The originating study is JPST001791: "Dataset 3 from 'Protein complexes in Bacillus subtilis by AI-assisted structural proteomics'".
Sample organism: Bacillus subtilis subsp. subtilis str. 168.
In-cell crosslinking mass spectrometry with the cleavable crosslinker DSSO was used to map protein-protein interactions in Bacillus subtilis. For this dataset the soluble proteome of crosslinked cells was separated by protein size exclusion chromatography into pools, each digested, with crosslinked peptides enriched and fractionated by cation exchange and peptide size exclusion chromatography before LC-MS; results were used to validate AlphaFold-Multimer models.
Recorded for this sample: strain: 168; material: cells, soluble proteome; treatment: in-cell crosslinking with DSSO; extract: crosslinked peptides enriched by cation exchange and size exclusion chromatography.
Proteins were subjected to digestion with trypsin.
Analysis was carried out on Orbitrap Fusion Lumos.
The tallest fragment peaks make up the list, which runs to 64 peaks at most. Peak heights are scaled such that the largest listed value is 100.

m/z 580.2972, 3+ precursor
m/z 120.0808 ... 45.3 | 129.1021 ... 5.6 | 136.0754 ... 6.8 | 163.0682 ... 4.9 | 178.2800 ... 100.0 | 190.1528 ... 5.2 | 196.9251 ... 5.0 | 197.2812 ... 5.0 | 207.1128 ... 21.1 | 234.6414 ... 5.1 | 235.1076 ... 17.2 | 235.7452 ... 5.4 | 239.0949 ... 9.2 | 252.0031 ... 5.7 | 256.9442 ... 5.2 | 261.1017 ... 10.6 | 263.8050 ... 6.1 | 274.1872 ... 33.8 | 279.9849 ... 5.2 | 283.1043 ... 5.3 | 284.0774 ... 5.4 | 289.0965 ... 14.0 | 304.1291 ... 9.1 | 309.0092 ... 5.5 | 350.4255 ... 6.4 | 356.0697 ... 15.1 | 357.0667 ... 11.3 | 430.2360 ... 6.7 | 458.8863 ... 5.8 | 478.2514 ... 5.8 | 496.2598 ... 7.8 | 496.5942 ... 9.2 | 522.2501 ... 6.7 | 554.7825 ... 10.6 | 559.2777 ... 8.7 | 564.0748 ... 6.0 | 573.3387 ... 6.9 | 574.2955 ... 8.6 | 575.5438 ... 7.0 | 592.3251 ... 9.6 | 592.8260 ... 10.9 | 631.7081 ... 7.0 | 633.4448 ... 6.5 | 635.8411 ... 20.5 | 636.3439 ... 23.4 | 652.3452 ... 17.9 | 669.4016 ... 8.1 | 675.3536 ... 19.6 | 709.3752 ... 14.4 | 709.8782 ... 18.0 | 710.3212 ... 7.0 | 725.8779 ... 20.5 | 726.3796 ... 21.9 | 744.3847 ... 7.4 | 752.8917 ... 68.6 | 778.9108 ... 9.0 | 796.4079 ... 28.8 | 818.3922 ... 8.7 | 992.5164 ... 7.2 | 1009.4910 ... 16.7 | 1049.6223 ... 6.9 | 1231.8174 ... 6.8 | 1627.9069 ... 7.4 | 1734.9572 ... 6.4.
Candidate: FSSFSVREPEAIDVR
Confidence: 99%
Competing matches: n/a
Molecular formula: C77H119N21O25; Calculated monoisotopic mass: 1737.8686 Da; Cleavages seen: 7 of 14; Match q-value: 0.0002; Protein: 3'-5' exonuclease DinG (dinG, P54394); Location: 214-228; Organism: Bacillus subtilis; Precursor neutral mass: 1737.870 Da; Stretches of unproven order: V6-E10, A11-D13, V14-R15
Peaks accounted for: 120.08 = immonium F, 207.11 = a2, 235.11 = b2, 274.19 = y2, 304.13 = b3-H2O, 573.34 = y5, 574.30 = precursor-H2O 3+, 592.33 = y10 2+, 592.83 = y10 2+ M+1, 635.84 = y11 2+, 636.34 = y11 2+ M+1, 709.38 = y12 2+, 709.88 = y12 2+ M+1, 744.38 = y13-NH3 2+, 752.89 = y13 2+, 796.41 = y14 2+